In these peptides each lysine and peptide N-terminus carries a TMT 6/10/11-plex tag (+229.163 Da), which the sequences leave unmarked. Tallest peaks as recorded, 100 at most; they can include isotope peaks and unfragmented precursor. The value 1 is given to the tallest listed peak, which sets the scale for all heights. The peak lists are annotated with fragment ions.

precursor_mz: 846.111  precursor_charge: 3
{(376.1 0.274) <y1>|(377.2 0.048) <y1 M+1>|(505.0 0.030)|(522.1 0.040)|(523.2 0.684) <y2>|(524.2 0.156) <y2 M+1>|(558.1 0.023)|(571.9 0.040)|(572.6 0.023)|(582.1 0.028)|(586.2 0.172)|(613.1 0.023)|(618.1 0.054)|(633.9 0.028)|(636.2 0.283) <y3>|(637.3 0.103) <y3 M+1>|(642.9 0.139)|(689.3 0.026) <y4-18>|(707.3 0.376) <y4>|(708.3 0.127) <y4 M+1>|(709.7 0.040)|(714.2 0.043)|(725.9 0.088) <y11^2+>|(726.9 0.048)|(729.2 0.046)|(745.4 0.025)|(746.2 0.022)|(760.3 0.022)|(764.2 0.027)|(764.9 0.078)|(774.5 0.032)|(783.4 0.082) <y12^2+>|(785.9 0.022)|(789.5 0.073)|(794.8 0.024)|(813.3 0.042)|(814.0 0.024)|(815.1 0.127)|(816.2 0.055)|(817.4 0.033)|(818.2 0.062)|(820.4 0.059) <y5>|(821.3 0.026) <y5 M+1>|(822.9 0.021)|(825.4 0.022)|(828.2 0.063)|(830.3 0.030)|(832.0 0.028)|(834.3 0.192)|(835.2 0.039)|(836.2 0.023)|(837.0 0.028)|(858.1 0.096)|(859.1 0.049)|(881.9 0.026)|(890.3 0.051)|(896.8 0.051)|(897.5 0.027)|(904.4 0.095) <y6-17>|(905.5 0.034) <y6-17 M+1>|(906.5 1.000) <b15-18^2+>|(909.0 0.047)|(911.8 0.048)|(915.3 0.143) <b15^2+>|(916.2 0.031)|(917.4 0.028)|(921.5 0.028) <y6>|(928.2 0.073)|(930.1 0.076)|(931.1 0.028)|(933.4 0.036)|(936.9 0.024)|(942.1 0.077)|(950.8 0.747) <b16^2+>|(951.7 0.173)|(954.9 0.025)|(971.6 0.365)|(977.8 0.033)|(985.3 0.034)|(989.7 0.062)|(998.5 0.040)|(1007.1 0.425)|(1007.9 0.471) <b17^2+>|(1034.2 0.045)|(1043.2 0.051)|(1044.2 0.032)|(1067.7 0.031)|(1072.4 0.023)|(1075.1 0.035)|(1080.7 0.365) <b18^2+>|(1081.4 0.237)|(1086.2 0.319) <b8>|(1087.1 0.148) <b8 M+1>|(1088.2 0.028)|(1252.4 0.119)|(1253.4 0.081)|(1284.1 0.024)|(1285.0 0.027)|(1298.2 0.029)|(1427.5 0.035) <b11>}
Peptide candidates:
  DDNGNILDPDETSTIALFK - firm, 99%
PTMs: only the fixed ones; Calculated mass: 2535.3110 Da; Cleavages seen: 9 of 18; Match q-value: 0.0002; Protein: Dedicator of cytokinesis protein 5 (DOCK5, Q9H7D0); Residues: 167-185; Taxon: Homo sapiens

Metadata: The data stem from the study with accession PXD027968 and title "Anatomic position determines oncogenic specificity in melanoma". The sample is from Homo sapiens. Recorded for this sample: strain: WM3918; material: melanoma cells; genotype: CRKL overexpression; extract: anti-V5 immunoprecipitation; multiplexed groups: V5-tagged CRKL bait (6 replicates) and untagged CRKL control (5 replicates). The peptides come from proteins digested with trypsin. Measured on Orbitrap Fusion Lumos (CID). Fragment m/z values are accurate only to about 0.5.